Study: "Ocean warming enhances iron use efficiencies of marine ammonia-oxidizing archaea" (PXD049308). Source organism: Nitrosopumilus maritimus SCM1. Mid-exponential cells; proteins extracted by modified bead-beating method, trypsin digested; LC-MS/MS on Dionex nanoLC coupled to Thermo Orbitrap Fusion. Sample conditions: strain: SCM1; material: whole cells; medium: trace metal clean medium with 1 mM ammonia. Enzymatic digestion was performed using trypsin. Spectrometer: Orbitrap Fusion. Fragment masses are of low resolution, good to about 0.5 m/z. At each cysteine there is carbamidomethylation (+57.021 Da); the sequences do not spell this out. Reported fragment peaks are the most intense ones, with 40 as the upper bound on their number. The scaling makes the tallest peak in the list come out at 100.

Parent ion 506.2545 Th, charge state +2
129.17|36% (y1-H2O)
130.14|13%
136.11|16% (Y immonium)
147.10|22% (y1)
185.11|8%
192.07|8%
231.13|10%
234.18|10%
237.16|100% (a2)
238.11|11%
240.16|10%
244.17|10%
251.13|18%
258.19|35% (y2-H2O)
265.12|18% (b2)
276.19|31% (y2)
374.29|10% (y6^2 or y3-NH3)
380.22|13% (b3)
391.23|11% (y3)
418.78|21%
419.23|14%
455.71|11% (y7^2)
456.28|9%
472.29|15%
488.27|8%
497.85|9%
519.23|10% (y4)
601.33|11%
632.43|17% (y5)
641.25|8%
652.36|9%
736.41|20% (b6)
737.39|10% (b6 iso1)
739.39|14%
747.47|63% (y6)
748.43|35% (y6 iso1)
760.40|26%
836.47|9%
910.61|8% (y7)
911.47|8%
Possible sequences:
  TYDLKDEK (0.99)
Mods: none
Elemental formula: C44H70N10O17
Precursor error: +2.4 ppm
Share of listed intensity explained: 64%
Bond coverage: 7 of 7
Source protein: Uncharacterized protein (Nmar_0502, A9A1Y5)
Position in protein: 13-20
Protein's organism: Nitrosopumilus maritimus
Measured neutral mass: 1010.494 Da
Order not shown by the fragments: none